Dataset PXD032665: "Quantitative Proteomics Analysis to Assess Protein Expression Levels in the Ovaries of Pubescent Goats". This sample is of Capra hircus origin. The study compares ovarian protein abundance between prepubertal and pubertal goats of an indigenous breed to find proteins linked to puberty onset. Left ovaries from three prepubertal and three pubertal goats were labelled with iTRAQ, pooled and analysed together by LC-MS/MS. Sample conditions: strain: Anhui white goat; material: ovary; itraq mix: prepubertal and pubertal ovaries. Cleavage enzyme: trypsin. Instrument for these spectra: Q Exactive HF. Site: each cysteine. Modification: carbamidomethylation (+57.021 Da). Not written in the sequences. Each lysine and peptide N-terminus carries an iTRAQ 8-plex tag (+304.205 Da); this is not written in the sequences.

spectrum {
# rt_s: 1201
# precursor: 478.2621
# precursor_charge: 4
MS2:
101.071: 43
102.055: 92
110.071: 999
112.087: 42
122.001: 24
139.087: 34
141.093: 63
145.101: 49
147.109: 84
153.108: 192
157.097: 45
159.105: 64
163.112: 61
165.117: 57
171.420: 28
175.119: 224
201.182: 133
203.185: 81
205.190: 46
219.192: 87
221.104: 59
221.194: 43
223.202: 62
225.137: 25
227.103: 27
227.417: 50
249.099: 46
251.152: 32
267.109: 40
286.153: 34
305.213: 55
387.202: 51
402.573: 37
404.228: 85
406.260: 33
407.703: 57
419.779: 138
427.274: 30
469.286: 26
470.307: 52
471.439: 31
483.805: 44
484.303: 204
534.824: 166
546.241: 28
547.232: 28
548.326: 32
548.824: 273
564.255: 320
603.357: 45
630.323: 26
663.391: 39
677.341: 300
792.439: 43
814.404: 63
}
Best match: TKEEHLCTQR (confident, 99%)
Mods: only the fixed ones | Elemental formula: C66[13C]14H136N24[15N]2O25S | Mass error: -5.7 ppm | Intensity explained: 63% | Backbone bonds with an ion: 8 of 9 | Neutral mass: 1909.019 Da | Peptide ends: one end was not made by the enzyme | Order not shown by the fragments: T8-Q9
Fragment annotation:
- 175.119: y1 +R
- 404.228: y3 +TQ
- 564.255: y4 +C
- 677.341: y5 +L
- 814.404: y6 +H
- 407.703: y6++
- 406.260: b1 +T
- 419.779: b2++ +K
- 484.303: b3++ +E
- 548.824: b4++ +E
- 286.153: y2-NH3
- 387.202: y3-NH3
- 546.241: y4-H2O
- 547.232: y4-NH3
- 249.099: int. EH-H2O
- 251.152: int. HL
- 267.109: int. EH
- 101.071: imm Q
- 102.055: imm E
- 110.071: imm H
- 112.087: imm R-NH3
- 305.213: whole tag